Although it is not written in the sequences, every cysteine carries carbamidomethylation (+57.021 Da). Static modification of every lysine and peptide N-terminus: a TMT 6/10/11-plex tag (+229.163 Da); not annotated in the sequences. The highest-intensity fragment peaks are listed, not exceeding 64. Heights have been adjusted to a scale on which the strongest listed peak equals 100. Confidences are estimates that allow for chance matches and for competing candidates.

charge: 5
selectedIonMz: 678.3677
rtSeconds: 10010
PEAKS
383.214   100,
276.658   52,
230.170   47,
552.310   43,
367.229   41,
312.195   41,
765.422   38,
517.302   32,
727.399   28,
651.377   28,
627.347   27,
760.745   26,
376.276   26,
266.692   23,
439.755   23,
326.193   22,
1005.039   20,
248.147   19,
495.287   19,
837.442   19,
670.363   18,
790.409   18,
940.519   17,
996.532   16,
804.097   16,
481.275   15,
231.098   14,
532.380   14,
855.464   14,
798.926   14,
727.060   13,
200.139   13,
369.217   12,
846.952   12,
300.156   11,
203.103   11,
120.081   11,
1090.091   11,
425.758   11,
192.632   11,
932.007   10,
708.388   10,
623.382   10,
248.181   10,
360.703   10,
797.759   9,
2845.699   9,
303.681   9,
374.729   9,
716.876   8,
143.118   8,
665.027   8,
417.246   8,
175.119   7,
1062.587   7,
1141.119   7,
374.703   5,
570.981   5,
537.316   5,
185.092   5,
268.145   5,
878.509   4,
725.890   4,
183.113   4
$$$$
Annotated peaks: 120.081 = immonium F, 203.103 = internal TE-CO, 230.170 = intact tag, 231.098 = internal TE, 248.147 = b2++, 266.692 = y2++, 268.145 = b3-NH3++, 276.658 = b3++, 300.156 = internal GLE, 326.193 = b4++, 367.229 = b1+, 374.703 = b5-NH3++, 374.729 = y4++, 376.276 = y1+, 383.214 = b5++, 439.755 = b6++, 481.275 = b7-H2O++, 495.287 = b2+, 517.302 = y6++, 532.380 = y2+, 552.310 = b3+, 623.382 = a4+, 627.347 = y14+++, 651.377 = b4+, 670.363 = y15+++, 716.876 = y10-NH3++, 727.060 = y17+++, 727.399 = y17+++ M+1, 760.745 = y18+++, 765.422 = b5+, 790.409 = y11-NH3++, 798.926 = y11++, 837.442 = y20+++, 846.952 = y12-NH3++, 855.464 = y12++, 878.509 = b6+, 932.007 = y14-NH3++, 940.519 = y14++, 996.532 = y15-NH3++, 1005.039 = y15++, 1090.091 = y17++
Interpretation: HQGVNITETGLEGLLFGMLDRETDRK (prob. 0.99)
Modified residues: only the fixed ones; Theoretical neutral mass: 3386.8022 Da; Precursor error: -0.0 ppm; Share of listed intensity explained: 80%; Backbone bonds with an ion: 16 of 25; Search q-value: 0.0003; Observed mass: 3386.802 Da

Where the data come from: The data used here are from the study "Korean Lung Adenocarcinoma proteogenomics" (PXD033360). The biological source of the sample is Homo sapiens. Conditions of this sample: material: lung tissue; clinical group: never-smoker lung adenocarcinoma without EGFR or ALK alteration; extract: tryptic peptides, high-pH reversed-phase fraction, global proteome; fraction: 6. Protease used: trypsin. The measurements used Q Exactive as the mass spectrometer and HCD for fragmentation.